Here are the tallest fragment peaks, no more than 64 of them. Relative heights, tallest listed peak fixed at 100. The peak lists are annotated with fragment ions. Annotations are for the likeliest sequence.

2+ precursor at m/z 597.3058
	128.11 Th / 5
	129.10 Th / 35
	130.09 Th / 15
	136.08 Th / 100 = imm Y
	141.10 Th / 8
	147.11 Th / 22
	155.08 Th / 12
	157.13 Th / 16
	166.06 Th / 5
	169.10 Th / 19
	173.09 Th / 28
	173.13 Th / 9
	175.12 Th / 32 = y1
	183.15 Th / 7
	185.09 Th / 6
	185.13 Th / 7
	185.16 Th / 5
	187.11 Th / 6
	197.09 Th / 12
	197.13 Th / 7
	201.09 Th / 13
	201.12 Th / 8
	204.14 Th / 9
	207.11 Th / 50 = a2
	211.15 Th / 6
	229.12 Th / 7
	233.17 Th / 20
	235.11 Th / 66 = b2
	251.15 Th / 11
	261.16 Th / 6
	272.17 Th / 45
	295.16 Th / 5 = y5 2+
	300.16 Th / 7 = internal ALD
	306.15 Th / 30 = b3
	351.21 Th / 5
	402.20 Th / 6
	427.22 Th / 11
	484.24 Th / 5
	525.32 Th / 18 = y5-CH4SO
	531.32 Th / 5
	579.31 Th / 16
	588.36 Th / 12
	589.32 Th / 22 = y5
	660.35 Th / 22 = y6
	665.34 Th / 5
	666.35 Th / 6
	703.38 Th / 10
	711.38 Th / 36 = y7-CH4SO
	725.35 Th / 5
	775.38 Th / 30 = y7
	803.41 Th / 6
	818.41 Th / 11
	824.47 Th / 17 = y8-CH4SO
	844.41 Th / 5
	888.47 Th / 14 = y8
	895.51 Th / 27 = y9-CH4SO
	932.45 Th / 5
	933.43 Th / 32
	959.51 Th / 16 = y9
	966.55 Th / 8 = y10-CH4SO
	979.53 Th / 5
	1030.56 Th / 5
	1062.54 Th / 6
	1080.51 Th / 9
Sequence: YAALDAPM[Oxidation]AVR
Assignment confidence: very strong
Lower-ranked matches: none
Modified residues: oxidation on M8
Bonds covered: 6 of 10
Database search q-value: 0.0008
Order not shown by the fragments: Y1-A2, P7-V10

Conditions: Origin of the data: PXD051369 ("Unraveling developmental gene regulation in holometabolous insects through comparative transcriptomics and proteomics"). The biological source of the sample is Bombyx mori. Recorded for this sample: material: whole animal; time: egg, freshly laid (white); stage: egg. Proteolysis was carried out with trypsin. For these measurements the instrument was Orbitrap Exploris 480 and fragmentation was done by HCD.